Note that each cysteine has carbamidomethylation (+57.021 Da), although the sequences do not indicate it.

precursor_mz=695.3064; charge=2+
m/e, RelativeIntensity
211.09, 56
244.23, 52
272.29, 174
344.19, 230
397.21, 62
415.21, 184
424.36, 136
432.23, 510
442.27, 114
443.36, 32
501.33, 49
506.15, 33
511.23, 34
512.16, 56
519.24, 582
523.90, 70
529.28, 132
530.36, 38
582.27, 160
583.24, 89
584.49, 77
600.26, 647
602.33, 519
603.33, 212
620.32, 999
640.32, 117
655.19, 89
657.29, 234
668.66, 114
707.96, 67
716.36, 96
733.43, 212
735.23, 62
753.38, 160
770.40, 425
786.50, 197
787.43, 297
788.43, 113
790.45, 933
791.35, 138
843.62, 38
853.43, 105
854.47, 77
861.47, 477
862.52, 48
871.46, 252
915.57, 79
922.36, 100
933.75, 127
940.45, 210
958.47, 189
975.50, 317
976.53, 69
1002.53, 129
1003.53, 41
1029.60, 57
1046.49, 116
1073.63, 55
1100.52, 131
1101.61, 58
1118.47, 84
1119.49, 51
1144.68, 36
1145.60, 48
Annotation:
ion	m/z
y2 +PR	272.29
y3 +C	432.23
y4 +S	519.24
y5 +T	620.32
y6 +L	733.43
y7 +G	790.45
y8 +A	861.47
y9 +N	975.50
y10 +A	1046.49
y10(2+)	523.90
b3 +[Acetyl]-DAD	344.19
b4 +A	415.21
b5 +N	529.28
b6 +A	600.26
b7 +G	657.29
b8 +L	770.40
b9 +T	871.46
b10 +S	958.47
b11 +C	1118.47
y5-H2O	602.33
y6-NH3	716.36
y10-NH3	1029.60
y11-NH3	1144.68
b2-H2O	211.09
b4-H2O	397.21
b5-H2O	511.23
b5-NH3	512.16
b6-H2O	582.27
b7-NH3	640.32
b8-NH3	753.38
b9-H2O	853.43
b10-H2O	940.45
b11-H2O	1100.52
b5 13C	530.36
y7 13C	791.35
y8 13C	862.52
y9 13C	976.53
b11 13C	1119.49
Leading candidate: [Acetyl]-DADANAGLTSCPR
ID confidence: fair
Next best: none close
Neutral mass: 1388.598 Da

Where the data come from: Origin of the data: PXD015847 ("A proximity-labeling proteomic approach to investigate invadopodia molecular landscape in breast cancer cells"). Sample organism: Homo sapiens. Recorded for this sample: strain: MDA-MB-231; material: cells; extract: avidin pulldown of biotinylated proteins. The protein sample was treated with trypsin for digestion. Acquired on LTQ Orbitrap Velos. MS2 resolution: low (0.5 m/z tolerance).